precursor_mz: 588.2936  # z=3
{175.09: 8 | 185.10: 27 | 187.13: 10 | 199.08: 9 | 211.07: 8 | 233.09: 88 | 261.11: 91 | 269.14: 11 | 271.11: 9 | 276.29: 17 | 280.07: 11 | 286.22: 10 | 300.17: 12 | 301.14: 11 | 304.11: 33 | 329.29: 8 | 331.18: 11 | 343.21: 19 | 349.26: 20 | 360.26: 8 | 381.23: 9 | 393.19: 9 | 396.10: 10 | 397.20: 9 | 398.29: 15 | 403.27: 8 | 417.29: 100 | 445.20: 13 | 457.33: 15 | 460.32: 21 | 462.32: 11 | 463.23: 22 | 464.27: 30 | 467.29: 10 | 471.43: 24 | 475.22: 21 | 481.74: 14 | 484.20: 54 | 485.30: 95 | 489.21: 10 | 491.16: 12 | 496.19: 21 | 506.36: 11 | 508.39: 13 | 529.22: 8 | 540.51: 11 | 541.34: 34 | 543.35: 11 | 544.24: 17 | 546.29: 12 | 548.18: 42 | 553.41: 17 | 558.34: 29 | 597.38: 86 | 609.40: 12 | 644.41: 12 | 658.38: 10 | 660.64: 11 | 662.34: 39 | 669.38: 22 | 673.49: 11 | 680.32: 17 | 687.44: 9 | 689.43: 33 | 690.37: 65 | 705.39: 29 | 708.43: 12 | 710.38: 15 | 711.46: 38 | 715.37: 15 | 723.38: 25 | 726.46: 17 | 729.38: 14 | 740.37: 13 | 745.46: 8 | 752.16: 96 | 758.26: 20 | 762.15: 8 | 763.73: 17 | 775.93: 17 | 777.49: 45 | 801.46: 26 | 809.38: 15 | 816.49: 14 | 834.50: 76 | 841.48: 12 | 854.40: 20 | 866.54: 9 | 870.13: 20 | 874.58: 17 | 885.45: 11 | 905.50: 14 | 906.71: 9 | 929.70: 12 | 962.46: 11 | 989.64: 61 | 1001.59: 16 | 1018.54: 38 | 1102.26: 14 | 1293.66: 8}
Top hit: FIPISGWQGDNMIER (prob. 0.99)
Modifications: none
Chemical formula: C79H119N21O23S
Calculated monoisotopic mass: 1761.8508 Da
Error: +4.6 ppm
Matched intensity: 36%
Backbone bonds with an ion: 11 of 14
Measured neutral mass: 1761.859 Da
Residues whose order the peaks leave open: F1-I2, P3-I4, G6-W7
Peak identities:
- 175.09: y1
- 233.09: a2
- 261.11: b2
- 286.22: y2-H2O
- 304.11: y2
- 417.29: y3
- 471.43: b4
- 481.74: y8++
- 548.18: y4
- 558.34: b5
- 597.38: b6-H2O
- 662.34: y5
- 752.16: y13++
- 777.49: y6
- 801.46: b7
- 834.50: y7
- 962.46: y8

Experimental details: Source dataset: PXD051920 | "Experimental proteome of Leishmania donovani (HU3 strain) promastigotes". The biological material was derived from Leishmania donovani. Experimental condition: strain: HU3; material: promastigote cells; time: mid-logarithmic growth phase; medium: RPMI with 10% fetal bovine serum and hemin. Digestion of the proteins employed trypsin. Source instrument: LTQ Orbitrap Velos. Fragment tolerance: 0.5 m/z.